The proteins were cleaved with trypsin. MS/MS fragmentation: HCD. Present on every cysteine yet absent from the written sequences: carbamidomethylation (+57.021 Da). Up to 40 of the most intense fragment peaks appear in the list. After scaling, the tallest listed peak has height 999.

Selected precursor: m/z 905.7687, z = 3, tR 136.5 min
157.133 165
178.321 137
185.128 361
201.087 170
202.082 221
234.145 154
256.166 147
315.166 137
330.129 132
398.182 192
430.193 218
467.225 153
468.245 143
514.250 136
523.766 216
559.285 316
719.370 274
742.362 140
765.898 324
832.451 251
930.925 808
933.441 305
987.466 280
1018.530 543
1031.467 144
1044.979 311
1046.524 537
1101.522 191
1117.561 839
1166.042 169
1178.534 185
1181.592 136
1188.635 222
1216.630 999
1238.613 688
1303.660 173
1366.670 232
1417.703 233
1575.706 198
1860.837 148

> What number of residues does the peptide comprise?
The peptide is 24 residues long.

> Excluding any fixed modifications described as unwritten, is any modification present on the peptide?
No modifications to list.

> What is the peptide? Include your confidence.
LAAEELDLPTSPYHFADTFEAYSK
Assignment confidence: 99%
Close rivals: none in contention

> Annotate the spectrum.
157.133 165 a2
178.321 137 unassigned
185.128 361 b2
201.087 170 unassigned
202.082 221 unassigned
234.145 154 y2
256.166 147 b3
315.166 137 unassigned
330.129 132 int AEE
398.182 192 int PYH
430.193 218 unassigned
467.225 153 unassigned
468.245 143 y4
514.250 136 b5
523.766 216 unassigned
559.285 316 unassigned
719.370 274 unassigned
742.362 140 b7
765.898 324 unassigned
832.451 251 unassigned
930.925 808 y16²⁺
933.441 305 unassigned
987.466 280 y17²⁺
1018.530 543 unassigned
1031.467 144 y9
1044.979 311 y18²⁺
1046.524 537 unassigned
1101.522 191 y19²⁺
1117.561 839 unassigned
1166.042 169 y20²⁺
1178.534 185 y10
1181.592 136 unassigned
1188.635 222 unassigned
1216.630 999 unassigned
1238.613 688 unassigned
1303.660 173 unassigned
1366.670 232 unassigned
1417.703 233 unassigned
1575.706 198 y13
1860.837 148 y16
Probably co-isolated: EAGWQGYWIDAASSLR/2 at m/z 905.43, with b2 201.087 | y7 719.370 | y8 832.451 | y9 1018.530 | y10 1181.592 | y11 1238.613 | y12 1366.670